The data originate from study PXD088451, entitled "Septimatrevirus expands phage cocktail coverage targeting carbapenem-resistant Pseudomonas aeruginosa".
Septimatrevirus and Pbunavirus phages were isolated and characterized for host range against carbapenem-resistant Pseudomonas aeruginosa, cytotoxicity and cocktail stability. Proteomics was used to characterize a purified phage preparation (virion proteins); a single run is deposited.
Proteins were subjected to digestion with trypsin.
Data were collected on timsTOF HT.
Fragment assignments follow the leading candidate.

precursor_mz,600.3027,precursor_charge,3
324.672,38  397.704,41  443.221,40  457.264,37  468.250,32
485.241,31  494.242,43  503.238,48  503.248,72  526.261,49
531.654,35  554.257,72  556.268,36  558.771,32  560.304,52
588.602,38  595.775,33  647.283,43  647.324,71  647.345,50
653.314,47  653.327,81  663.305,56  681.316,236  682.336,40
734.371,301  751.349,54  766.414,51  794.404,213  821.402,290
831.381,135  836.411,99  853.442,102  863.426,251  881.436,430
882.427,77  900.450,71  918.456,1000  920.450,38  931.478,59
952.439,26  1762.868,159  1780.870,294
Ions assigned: 560.304 -> y5; 647.345 -> y6 +S; 734.371 -> y7 +S; 821.402 -> y8 +S; 918.456 -> y9 +P; 503.248 -> y10++ +S; 681.316 -> b6; 794.404 -> b7 +L; 397.704 -> b7++; 881.436 -> b8 +S; 900.450 -> y9-H2O; 494.242 -> y10-H2O++; 663.305 -> b6-H2O; 863.426 -> b8-H2O; 653.327 -> a6; 766.414 -> a7; 853.442 -> a8
Potential peptides:
  LDVHSELSPSSSQDGLK, 0.90
PTMs: none
Formula: C75H123N21O30
Precursor mass error: +6.6 ppm
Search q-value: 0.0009
Observed mass: 1797.886 Da